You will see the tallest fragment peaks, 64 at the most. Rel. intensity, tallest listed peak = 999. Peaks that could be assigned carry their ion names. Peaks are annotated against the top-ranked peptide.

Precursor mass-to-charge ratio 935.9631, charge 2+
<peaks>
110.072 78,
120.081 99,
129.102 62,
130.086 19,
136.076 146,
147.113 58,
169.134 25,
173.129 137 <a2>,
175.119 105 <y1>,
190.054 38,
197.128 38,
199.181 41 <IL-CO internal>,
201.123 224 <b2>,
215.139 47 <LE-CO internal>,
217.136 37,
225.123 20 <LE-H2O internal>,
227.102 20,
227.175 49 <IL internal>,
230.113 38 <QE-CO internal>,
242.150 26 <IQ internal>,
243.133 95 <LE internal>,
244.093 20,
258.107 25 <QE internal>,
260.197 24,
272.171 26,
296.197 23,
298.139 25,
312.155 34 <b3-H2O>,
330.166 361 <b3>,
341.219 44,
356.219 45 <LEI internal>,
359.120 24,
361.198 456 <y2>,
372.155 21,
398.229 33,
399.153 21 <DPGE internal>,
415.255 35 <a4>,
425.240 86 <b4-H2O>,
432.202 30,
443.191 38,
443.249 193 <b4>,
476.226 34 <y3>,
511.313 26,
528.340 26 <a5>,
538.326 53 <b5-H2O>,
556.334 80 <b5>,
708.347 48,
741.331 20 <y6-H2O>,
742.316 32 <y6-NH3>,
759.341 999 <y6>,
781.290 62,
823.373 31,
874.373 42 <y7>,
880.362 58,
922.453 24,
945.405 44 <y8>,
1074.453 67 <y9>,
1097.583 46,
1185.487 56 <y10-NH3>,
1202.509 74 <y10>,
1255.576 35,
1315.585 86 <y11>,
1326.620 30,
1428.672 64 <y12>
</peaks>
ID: SLEILIQEADPGEDWR
Probability: 0.99
Modified residues: none
Formula: C82H127N21O29
Theoretical neutral mass: 1869.9109 Da
Matched intensity: 74%
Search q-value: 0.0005
Measured neutral mass: 1869.912 Da
Order not fixed by the main ion series: S1-L2, P11-E13

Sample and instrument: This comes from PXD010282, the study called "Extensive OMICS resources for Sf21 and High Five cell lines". Organisms in this study: Spodoptera frugiperda and Trichoplusia ni. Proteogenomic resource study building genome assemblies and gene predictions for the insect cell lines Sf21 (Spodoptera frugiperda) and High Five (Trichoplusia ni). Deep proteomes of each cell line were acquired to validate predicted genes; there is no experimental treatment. Recorded for this sample: strain: Sf21; material: cells; extract: tryptic peptides, high pH reversed-phase prefractionated; method: MaxQuant Andromeda peak list, HCD FTMS. Proteolysis was carried out with trypsin. Charge deconvolution was applied to those fragments whose charge was readable.